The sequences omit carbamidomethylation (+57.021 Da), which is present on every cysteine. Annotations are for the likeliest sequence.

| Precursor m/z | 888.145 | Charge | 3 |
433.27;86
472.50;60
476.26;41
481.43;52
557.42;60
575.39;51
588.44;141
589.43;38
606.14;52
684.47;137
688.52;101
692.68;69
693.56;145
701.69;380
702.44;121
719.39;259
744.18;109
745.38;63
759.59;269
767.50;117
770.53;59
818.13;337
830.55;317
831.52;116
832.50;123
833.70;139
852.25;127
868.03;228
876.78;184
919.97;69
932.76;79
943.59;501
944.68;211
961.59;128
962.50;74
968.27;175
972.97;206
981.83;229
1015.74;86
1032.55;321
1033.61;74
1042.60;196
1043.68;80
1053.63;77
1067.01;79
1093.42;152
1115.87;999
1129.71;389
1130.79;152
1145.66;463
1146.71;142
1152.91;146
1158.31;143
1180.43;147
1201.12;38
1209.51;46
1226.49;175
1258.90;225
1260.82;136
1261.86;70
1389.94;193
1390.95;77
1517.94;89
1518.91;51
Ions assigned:
ion	m/z
y8+	943.59
b10+	1145.66
y10+	1129.71
b12++ or y6+	701.69
y21+++	818.13
b9+	1032.55
y7+	830.55
y13++	759.59
b6+	719.39
b17++	981.83
b22++	1258.90
y8+ 13C	944.68
y9+	1042.60
y21++	1226.49
y10+ 13C	1130.79
y19++	1093.42
b20++	1152.91
b10+ 13C	1146.71
y5+	588.44
y6-NH3+	684.47
y11+	1260.82
b8+	961.59
b7+	832.50
b13++	767.50
y7+ 13C	831.52
y13+	1517.94
y9+ 13C	1043.68
b8+ 13C	962.50
b9+ 13C	1033.61
y11+ 13C	1261.86
b8++	481.43
y13+ 13C	1518.91
y5+ 13C	589.43
Suggested sequence: (+26.02)-ANHEQIIEAIKEMSVLELNDLVK [0.65]; none of these [0.35]
Observed mass: 2661.413 Da

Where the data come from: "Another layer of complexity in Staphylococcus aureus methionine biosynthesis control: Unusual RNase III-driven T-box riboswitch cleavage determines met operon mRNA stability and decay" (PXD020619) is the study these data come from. The sample was obtained from Staphylococcus aureus subsp. aureus str. Newman. Sample conditions: strain: Newman; material: cells; medium: chemically defined medium without methionine; treatment: methionine addition after methionine deprivation; dose: 10 mM methionine. The proteins were cleaved with trypsin. Expect fragment mass errors of up to 0.5 m/z.